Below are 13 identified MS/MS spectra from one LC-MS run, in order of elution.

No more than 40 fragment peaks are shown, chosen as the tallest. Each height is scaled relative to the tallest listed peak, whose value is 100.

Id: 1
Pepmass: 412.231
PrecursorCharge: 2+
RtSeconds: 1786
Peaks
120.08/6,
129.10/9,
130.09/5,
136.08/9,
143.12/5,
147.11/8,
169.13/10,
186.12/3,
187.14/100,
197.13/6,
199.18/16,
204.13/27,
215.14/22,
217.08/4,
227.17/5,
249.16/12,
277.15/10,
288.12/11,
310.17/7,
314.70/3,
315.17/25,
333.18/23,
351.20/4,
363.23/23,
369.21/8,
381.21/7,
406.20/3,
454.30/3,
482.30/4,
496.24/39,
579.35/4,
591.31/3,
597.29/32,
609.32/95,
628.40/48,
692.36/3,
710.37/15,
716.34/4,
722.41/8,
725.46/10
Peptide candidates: {"TLLYEGK": 0.99}
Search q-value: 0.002
Protein's organism: Staphylococcus aureus
Measured neutral mass: 822.447 Da
Peak assignments: y1 = 147.11, y2 = 204.13, y3 = 333.18, y4 = 496.24, y5 = 609.32, y6 = 722.41, b2 = 215.14, y1-H2O = 129.10, y1-NH3 = 130.09, y2-H2O = 186.12, y3-H2O = 315.17, y5-H2O = 591.31, b2-H2O = 197.13, a2 = 187.14, internal-LL-CO = 199.18, internal-LL = 227.17, internal-LY-CO = 249.16, internal-LY = 277.15, internal-LYE = 406.20, immonium Y = 136.08

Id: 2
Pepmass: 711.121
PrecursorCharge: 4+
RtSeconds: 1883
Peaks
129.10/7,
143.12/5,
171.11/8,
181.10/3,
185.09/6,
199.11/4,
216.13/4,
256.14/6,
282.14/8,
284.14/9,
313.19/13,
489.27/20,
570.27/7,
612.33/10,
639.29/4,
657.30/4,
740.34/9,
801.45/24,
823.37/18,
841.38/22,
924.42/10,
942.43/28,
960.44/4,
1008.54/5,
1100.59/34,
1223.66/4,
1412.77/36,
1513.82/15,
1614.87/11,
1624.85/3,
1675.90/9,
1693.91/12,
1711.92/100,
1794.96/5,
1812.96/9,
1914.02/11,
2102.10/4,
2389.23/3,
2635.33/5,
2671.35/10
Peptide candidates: {"VAPWGTQSTTTPTTPSKPTTPSKPSTGK": 0.90}
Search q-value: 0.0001
Measured neutral mass: 2840.455 Da
Peak assignments: y5 = 489.27, y8 = 801.45, y11 = 1100.59, y14 = 1412.77, y15 = 1513.82, y16 = 1614.87, y17 = 1711.92, y18 = 1812.96, y19 = 1914.02, y21 = 2102.10, y26 = 2671.35, b2 = 171.11, y1-H2O = 129.10, y17-H2O = 1693.91, y18-H2O = 1794.96, a2 = 143.12, internal-TP-H2O = 181.10, internal-PS = 185.09, internal-TP = 199.11, internal-SK = 216.13, internal-PW-CO = 256.14, internal-PW = 284.14, internal-PSK = 313.19, internal-PWGTQ = 570.27, internal-PTTPSK = 612.33, internal-PWGTQS = 657.30

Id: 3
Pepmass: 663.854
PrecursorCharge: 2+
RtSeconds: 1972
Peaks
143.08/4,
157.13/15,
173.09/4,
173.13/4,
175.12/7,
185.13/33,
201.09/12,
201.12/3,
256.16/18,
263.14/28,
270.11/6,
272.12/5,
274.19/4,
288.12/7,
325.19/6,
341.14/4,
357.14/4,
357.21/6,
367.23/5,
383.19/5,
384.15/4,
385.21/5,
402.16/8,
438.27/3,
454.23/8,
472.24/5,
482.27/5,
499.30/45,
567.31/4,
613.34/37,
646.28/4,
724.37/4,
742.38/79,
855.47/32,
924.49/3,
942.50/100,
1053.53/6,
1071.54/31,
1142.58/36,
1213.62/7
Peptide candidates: {"LAAESIENPQVR": 0.99}
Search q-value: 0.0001
Protein's organism: Staphylococcus aureus
Measured neutral mass: 1325.693 Da
Peak assignments: y1 = 175.12, y2 = 274.19, y4 = 499.30, y5 = 613.34, y6 = 742.38, y7 = 855.47, y8 = 942.50, y9 = 1071.54, y10 = 1142.58, y11 = 1213.62, b2 = 185.13, b3 = 256.16, b4 = 385.21, b5 = 472.24, y4-NH3 = 482.27, y6-H2O = 724.37, y8-H2O = 924.49, b5-H2O = 454.23, b6-H2O = 567.31, a2 = 157.13, a4 = 357.21, internal-AA = 143.08, internal-AE-CO = 173.09, internal-SI-CO = 173.13, internal-AE = 201.09, internal-SI = 201.12, internal-AES-H2O = 270.11, internal-AAE = 272.12, internal-AES = 288.12, internal-PQV = 325.19, internal-ENP = 341.14

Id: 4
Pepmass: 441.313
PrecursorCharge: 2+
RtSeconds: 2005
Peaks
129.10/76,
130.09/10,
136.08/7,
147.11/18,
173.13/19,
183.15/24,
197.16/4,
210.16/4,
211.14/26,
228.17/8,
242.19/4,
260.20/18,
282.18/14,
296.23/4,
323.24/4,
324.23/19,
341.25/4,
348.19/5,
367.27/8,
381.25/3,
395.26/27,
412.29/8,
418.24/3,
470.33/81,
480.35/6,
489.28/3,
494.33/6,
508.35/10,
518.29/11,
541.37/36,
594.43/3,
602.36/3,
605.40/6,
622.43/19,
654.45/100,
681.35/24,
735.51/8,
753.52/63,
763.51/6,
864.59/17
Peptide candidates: {"KVIAPLIK": 0.95, "KVLAPIIK": 0.05}
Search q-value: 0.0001
Protein's organism: Staphylococcus aureus
Measured neutral mass: 880.611 Da
Peak assignments (first sequence): y1 = 147.11, y2 = 260.20, y4 = 470.33, y5 = 541.37, y6 = 654.45, y7 = 753.52, b2 = 228.17, b3 = 341.25, b4 = 412.29, b6 = 622.43, b7 = 735.51, y1-H2O = 129.10, y1-NH3 = 130.09, y2-H2O = 242.19, b2-H2O = 210.16, b2-NH3 = 211.14, b3-H2O = 323.24, b3-NH3 = 324.23, b4-NH3 = 395.26, b6-NH3 = 605.40, a6 = 594.43, internal-IAP = 282.18, internal-VIAP = 381.25

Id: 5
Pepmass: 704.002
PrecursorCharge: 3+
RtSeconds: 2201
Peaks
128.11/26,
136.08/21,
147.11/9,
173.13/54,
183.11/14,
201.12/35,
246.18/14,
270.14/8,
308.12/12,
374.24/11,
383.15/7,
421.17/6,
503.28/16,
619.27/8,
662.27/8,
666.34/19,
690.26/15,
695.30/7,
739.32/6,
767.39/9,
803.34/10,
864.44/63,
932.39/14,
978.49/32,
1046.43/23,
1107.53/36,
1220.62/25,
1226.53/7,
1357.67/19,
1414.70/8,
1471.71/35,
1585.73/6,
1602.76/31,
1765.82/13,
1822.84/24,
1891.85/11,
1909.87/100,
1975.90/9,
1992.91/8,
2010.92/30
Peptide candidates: {"VTSGYMGGHIENPTYEQVK": 0.99}
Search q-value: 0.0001
Protein's organism: Staphylococcus aureus
Measured neutral mass: 2108.984 Da
Peak assignments: y1 = 147.11, y2 = 246.18, y3 = 374.24, y4 = 503.28, y5 = 666.34, y6 = 767.39, y7 = 864.44, y8 = 978.49, y9 = 1107.53, y10 = 1220.62, y11 = 1357.67, y12 = 1414.70, y13 = 1471.71, y14 = 1602.76, y15 = 1765.82, y16 = 1822.84, y17 = 1909.87, y18 = 2010.92, b2 = 201.12, y14-NH3 = 1585.73, y17-H2O = 1891.85, y18-H2O = 1992.91, b2-H2O = 183.11, b3-H2O = 270.14, a2 = 173.13, internal-SGY = 308.12, internal-MGGH = 383.15, internal-YEQ = 421.17, internal-PTYEQ = 619.27, immonium Y = 136.08

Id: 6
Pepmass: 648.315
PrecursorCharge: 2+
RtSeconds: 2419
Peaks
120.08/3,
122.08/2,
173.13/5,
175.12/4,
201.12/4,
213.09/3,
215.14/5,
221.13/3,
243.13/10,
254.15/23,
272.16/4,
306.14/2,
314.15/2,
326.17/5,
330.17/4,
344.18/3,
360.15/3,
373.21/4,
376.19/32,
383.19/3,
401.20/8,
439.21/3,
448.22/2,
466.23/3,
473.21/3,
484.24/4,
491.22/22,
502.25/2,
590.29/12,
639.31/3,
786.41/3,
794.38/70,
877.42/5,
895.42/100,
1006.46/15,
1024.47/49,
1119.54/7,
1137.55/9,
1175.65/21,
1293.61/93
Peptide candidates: {"ASLETFGVDSNR": 0.99}
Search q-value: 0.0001
Protein's organism: Staphylococcus aureus
Measured neutral mass: 1294.615 Da
Peak assignments: y1 = 175.12, y3 = 376.19, y4 = 491.22, y5 = 590.29, y7 = 794.38, y8 = 895.42, y8 2+ = 448.22, y9 = 1024.47, y10 = 1137.55, b3 = 272.16, b4 = 401.20, b5 = 502.25, y4-H2O = 473.21, y8-H2O = 877.42, y8-H2O 2+ = 439.21, y9-H2O = 1006.46, y10-H2O = 1119.54, b3-H2O = 254.15, b4-H2O = 383.19, b5-H2O = 484.24, a4 = 373.21, precursor-H2O 2+ = 639.31, internal-SL-CO = 173.13, internal-SL = 201.12, internal-LE-CO = 215.14, internal-LE = 243.13, internal-TFG = 306.14, internal-LET-H2O = 326.17, internal-SLE = 330.17, internal-LET = 344.18, immonium F = 120.08

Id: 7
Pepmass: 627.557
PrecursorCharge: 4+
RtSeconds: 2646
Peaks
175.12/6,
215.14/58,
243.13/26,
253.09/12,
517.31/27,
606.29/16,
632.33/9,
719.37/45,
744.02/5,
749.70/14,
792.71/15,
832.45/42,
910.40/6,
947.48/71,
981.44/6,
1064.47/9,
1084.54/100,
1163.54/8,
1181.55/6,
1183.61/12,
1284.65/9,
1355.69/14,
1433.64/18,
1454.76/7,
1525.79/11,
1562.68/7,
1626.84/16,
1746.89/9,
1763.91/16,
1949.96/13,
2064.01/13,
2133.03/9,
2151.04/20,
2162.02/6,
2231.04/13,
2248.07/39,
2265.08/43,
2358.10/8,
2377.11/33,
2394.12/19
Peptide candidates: {"LENSNGEHTAVATVHDISDTIQR": 0.99}
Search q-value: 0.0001
Protein's organism: Staphylococcus aureus
Measured neutral mass: 2506.199 Da
Peak assignments: y1 = 175.12, y4 = 517.31, y5 = 632.33, y6 = 719.37, y7 = 832.45, y8 = 947.48, y9 = 1084.54, y10 = 1183.61, y11 = 1284.65, y12 = 1355.69, y13 = 1454.76, y14 = 1525.79, y15 = 1626.84, y16 = 1763.91, y18 = 1949.96, y19 = 2064.01, y20 = 2151.04, y21 = 2265.08, y22 = 2394.12, b2 = 243.13, y20-H2O = 2133.03, y21-NH3 = 2248.07, y22-NH3 = 2377.11, a2 = 215.14, internal-HD = 253.09

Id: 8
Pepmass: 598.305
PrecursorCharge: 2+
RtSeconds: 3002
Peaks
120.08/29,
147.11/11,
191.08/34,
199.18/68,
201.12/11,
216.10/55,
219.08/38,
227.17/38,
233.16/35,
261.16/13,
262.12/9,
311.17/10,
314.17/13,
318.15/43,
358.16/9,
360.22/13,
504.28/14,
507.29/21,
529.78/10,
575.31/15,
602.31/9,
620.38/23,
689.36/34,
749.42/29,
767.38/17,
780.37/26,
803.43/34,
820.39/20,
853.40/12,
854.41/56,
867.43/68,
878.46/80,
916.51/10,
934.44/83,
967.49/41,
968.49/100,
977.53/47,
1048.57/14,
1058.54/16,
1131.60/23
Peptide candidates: {"M(+15.99)AVEEIFNVK": 0.99}
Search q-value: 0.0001
Protein's organism: Staphylococcus aureus
Measured neutral mass: 1194.595 Da
Peak assignments: y1 = 147.11, y3 = 360.22, y4 = 507.29, y5 = 620.38, y6 = 749.42, y7 = 878.46, y8 = 977.53, y9 = 1048.57, b2 = 219.08, b3 = 318.15, a2 = 191.08, internal-VEE = 358.16, immonium F = 120.08

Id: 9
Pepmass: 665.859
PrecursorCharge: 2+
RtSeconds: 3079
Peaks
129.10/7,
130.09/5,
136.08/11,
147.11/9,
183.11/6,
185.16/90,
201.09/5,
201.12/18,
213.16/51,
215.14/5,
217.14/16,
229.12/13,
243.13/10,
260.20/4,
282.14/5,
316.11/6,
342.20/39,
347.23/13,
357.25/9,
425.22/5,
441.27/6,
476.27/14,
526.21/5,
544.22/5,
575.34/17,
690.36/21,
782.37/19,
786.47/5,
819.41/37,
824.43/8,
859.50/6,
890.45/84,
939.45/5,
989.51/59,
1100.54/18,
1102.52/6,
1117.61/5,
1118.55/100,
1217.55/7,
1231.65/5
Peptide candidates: {"VIEVAEDVESLK": 0.99}
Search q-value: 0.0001
Protein's organism: Staphylococcus aureus
Measured neutral mass: 1329.703 Da
Peak assignments: y1 = 147.11, y2 = 260.20, y3 = 347.23, y4 = 476.27, y5 = 575.34, y6 = 690.36, y7 = 819.41, y8 = 890.45, y9 = 989.51, y10 = 1118.55, y11 = 1231.65, b2 = 213.16, b3 = 342.20, b4 = 441.27, y1-H2O = 129.10, y1-NH3 = 130.09, y10-H2O = 1100.54, a2 = 185.16, internal-SL-H2O = 183.11, internal-AE = 201.09, internal-SL = 201.12, internal-IE-CO = 215.14, internal-IE = 243.13, internal-AED = 316.11
Probably mixed in: IDYDGQTIMFK (2+, m/z 665.82): b2 = 229.12, y3 = 425.22, y7 = 824.43, y8 = 939.45, y9 = 1102.52, y10 = 1217.55

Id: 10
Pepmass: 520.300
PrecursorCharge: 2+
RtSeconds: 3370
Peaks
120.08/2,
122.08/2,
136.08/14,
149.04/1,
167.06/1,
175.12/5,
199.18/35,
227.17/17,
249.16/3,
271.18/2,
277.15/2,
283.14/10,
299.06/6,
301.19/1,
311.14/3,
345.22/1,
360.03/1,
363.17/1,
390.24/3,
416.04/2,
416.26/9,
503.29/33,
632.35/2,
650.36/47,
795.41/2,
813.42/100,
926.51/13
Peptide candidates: {"LLYFSGAIR": 0.99}
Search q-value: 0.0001
Protein's organism: Staphylococcus aureus
Measured neutral mass: 1038.585 Da
Peak assignments: y1 = 175.12, y4 = 416.26, y5 = 503.29, y6 = 650.36, y7 = 813.42, y8 = 926.51, b2 = 227.17, b3 = 390.24, y2-NH3 = 271.18, y6-H2O = 632.35, y7-H2O = 795.41, a2 = 199.18, internal-LY-CO = 249.16, internal-LY = 277.15, internal-YF-CO = 283.14, internal-YF = 311.14, internal-FSGA = 363.17, immonium F = 120.08, immonium Y = 136.08

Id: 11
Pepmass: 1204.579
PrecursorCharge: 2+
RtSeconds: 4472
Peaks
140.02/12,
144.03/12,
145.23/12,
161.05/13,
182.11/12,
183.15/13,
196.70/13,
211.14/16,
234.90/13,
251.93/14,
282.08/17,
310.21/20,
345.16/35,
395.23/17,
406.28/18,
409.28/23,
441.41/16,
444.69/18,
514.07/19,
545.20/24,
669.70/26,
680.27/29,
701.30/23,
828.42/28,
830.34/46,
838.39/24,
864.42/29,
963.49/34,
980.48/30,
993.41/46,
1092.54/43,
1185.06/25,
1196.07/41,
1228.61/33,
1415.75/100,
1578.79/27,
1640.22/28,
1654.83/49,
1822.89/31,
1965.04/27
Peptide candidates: {"VWYHDEYPLIEVGEFELNR": 0.90}
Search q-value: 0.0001
Measured neutral mass: 2407.143 Da
Peak assignments: y7 = 864.42, y8 = 963.49, y9 = 1092.54, y12 = 1415.75, y15 = 1822.89, y16 2+ = 980.48, b5 = 701.30, b6 = 830.34, b7 = 993.41, precursor-NH3 2+ = 1196.07, internal-PL-CO = 183.15, internal-PL = 211.14, internal-YHDE = 545.20

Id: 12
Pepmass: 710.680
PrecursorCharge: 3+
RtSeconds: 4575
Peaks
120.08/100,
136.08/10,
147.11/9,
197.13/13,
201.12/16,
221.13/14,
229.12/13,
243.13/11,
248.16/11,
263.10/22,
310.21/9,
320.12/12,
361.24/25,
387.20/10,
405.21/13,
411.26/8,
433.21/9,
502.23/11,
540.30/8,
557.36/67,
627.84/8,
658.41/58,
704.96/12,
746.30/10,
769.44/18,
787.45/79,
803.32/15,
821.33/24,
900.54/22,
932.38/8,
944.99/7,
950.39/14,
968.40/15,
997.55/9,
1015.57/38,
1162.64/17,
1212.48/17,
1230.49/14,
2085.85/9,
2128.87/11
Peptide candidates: {"QYLDDEGFFDIETPVLTK": 0.99}
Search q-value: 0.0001
Protein's organism: Staphylococcus aureus
Measured neutral mass: 2129.018 Da
Peak assignments: y1 = 147.11, y2 = 248.16, y3 = 361.24, y5 = 557.36, y6 = 658.41, y7 = 787.45, y8 = 900.54, y9 = 1015.57, y10 = 1162.64, b3 = 405.21, b7 = 821.33, b8 = 968.40, b10 = 1230.49, y7-H2O = 769.44, y9-H2O = 997.55, b3-H2O = 387.20, b4-H2O = 502.23, b6-H2O = 746.30, b7-H2O = 803.32, b8-H2O = 950.39, b10-H2O = 1212.48, internal-PV = 197.13, internal-LD-CO = 201.12, internal-LD = 229.12, internal-IE = 243.13, internal-FD = 263.10, internal-PVL = 310.21, internal-TPVL = 411.26, immonium F = 120.08, immonium Y = 136.08

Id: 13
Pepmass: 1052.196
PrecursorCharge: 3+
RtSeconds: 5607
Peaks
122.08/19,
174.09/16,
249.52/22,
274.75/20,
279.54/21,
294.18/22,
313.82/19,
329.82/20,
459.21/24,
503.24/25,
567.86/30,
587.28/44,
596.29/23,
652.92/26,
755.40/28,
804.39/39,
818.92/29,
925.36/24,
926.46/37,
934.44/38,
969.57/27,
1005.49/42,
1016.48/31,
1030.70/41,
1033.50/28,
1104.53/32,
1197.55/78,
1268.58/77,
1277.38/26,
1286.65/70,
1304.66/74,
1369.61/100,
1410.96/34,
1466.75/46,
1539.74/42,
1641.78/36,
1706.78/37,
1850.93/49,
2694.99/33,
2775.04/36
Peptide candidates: {"APHNISANEAVSLPLTGITAYETFFDTFK": 0.90}
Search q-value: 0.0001
Protein's organism: Staphylococcus aureus
Measured neutral mass: 3153.566 Da
Peak assignments: y2 = 294.18, y6 = 804.39, y9 = 1197.55, y10 = 1268.58, y11 = 1369.61, y13 = 1539.74, y16 = 1850.93, b9 = 934.44, b10 = 1005.49, b10 2+ = 503.24, b11 = 1104.53, b12 2+ = 596.29, b13 = 1304.66, y8-H2O = 1016.48, b9-NH3 2+ = 459.21, b12-H2O 2+ = 587.28, b13-H2O = 1286.65

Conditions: Organism of origin: Staphylococcus aureus. Sample details: extract: insoluble protein fraction, trypsin digest. Proteolysis was carried out with trypsin. The instrument in this experiment was Q Exactive.